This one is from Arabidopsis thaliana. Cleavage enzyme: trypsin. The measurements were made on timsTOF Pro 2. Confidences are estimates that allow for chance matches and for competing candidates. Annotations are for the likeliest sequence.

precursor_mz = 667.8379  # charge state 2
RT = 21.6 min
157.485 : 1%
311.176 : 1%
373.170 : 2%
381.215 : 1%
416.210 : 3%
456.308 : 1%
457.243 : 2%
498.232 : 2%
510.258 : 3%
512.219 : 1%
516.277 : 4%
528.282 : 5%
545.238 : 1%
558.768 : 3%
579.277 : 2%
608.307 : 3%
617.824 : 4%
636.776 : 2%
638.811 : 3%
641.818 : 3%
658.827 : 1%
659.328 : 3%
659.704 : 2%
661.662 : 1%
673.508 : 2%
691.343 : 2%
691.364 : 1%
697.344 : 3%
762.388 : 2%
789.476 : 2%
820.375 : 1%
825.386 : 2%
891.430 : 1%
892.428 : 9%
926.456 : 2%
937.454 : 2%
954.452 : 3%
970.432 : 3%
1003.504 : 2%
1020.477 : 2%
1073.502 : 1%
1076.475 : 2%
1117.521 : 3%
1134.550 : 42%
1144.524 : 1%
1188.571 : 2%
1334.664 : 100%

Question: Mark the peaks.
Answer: 373.170 (N(+0.98)KE internal), 381.215 (y3+), 510.258 (y8++), 528.282 (y4+), 545.238 (AYFY internal), 558.768 (y9-H2O++), 608.307 (y10-H2O++), 658.827 (precursor-H2O++), 659.328 (precursor-NH3++), 691.343 (y5+), 762.388 (y6+), 891.430 (y7+), 954.452 (b8+), 1117.521 (b9+), 1134.550 (y9+), 1188.571 (b10+), 1334.664 (precursor+)

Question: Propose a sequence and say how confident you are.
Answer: TVN(+0.98)KEAYFYAK [almost certain, 99%]